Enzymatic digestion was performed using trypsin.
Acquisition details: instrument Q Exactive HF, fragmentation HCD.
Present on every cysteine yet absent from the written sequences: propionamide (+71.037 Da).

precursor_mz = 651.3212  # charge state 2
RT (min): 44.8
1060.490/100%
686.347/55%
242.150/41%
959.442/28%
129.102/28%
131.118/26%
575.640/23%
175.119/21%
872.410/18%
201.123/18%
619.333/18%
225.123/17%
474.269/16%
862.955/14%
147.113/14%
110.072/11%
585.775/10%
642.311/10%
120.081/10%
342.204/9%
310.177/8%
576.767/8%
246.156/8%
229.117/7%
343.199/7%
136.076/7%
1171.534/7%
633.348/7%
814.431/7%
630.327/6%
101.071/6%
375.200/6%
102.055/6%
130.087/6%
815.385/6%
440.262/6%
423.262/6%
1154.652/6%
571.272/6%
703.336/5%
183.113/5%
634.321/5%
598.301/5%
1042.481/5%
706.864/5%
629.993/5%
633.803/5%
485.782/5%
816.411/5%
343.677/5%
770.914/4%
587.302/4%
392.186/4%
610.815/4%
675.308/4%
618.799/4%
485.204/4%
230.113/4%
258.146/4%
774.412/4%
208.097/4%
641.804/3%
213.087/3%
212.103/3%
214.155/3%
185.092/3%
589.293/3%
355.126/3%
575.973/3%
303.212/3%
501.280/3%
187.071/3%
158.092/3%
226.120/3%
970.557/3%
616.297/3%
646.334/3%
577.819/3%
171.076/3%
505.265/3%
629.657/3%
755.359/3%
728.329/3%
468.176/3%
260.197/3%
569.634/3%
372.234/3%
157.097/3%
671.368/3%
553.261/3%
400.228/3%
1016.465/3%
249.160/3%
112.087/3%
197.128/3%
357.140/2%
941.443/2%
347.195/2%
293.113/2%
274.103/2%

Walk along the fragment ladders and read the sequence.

Neutral mass 1300.628 Da (precursor m/z 651.3212, 2+).

Take water plus a proton (19.018) as the start and read the y series from the C-terminus:
y1 175.119: +156.101 = R
y3 375.200: +200.081 = a mass that would fit A + E
y4 474.269: +99.069 = V
y5 589.293: +115.024 = D
y6 686.347: +97.054 = P
y7 815.385: +129.038 = E
y8 872.410: +57.025 = G
y9 959.442: +87.032 = S
y10 1060.490: +101.048 = T
Subtract the last y ion from the whole peptide (MH+): 241.15 = a mass that would fit L/I + Q

Starting from a proton (1.007), the b series reads from the N-terminus:
b2 242.150: +241.143 = a mass that would fit L/I + Q
b3 343.199: +101.049 = T
b 616.297: +273.098 = a mass that would fit C(+71.04) + V, or S + W

Combined: [241.143]TSGEPDV[200.081]R. These steps give only the mass of each gap.

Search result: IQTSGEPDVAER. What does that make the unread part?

241.143 = IQ (calculated 241.143)
200.081 = AE (calculated 200.080)
The peptide's calculated mass is 1300.626 Da.

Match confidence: firm, 99%
Assigned peaks:
ion	m/z
immonium Q	101.071
immonium E	102.055
immonium R-NH3	112.087
y1-NH3+	158.092
y1+	175.119
internal PD-CO	185.092
internal GE	187.071
internal QT-H2O	212.103
internal PD	213.087
a2+	214.155
b2-NH3+	225.123
internal QT	230.113
b2+	242.150
internal SGE	274.103
b3+	343.199
y6++	343.677
y3+	375.200
y4+	474.269
y11-H2O++	585.775
y5+	589.293
b6+	616.297
precursor-H2O++	642.311
y6+	686.347
y7+	815.385
y8+	872.410
y9+	959.442
y10-H2O+	1042.481
y10+	1060.490